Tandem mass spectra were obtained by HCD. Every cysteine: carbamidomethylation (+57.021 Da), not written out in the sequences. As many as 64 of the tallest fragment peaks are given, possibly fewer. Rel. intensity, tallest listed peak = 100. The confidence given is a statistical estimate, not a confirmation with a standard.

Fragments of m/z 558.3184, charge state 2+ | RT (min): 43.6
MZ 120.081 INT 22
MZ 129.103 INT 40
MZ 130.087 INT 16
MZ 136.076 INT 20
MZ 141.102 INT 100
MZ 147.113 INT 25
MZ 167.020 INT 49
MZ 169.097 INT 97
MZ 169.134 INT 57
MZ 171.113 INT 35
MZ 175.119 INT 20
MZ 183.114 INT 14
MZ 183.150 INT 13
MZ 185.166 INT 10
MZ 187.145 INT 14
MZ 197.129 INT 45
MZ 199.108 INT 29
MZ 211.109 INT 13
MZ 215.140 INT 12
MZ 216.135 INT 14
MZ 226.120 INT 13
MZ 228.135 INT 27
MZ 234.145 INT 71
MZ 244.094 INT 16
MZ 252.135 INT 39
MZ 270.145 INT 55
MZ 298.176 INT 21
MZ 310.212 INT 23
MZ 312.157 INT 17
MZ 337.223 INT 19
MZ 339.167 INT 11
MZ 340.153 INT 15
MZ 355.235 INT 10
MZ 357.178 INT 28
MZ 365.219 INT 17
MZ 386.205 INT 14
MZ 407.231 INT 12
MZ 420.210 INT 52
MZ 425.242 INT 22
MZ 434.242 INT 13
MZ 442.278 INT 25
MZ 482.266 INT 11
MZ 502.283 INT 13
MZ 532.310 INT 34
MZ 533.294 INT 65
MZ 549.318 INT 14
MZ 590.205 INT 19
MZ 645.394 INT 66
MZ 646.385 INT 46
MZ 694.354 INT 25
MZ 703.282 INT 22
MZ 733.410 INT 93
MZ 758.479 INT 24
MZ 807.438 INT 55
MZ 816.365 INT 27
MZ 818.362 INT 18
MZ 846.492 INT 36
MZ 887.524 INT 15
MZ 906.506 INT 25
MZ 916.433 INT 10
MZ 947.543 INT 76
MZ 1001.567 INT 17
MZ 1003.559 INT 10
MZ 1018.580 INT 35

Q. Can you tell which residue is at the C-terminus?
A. K = lysine.

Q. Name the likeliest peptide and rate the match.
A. PATLSILGESK 0.99

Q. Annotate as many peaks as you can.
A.
| m/z | ion |
|---|---|
| 129.103 | y1-H2O |
| 130.087 | y1-NH3 |
| 141.102 | a2 |
| 147.113 | y1 |
| 169.097 | b2 |
| 171.113 | LG internal |
| 187.145 | TL-CO internal |
| 197.129 | TL-H2O internal |
| 215.140 | TL internal |
| 216.135 | y2-H2O |
| 234.145 | y2 |
| 252.135 | b3-H2O |
| 270.145 | b3 |
| 365.219 | b4-H2O |
| 420.210 | y4 |
| 533.294 | y5 |
| 549.318 | prec-H2O^2+ |
| 733.410 | y7 |
| 846.492 | y8 |
| 947.543 | y9 |
| 1018.580 | y10 |

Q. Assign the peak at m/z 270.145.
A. m/z 270.145 = b3; the first 3 residues (PAT), charge 1+.

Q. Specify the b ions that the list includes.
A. b2 and b3.

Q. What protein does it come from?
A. Alsin (ALS2, Q96Q42), residues 1531 to 1541.

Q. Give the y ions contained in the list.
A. y1, y2, y4, y5, y7, y8, y9 and y10.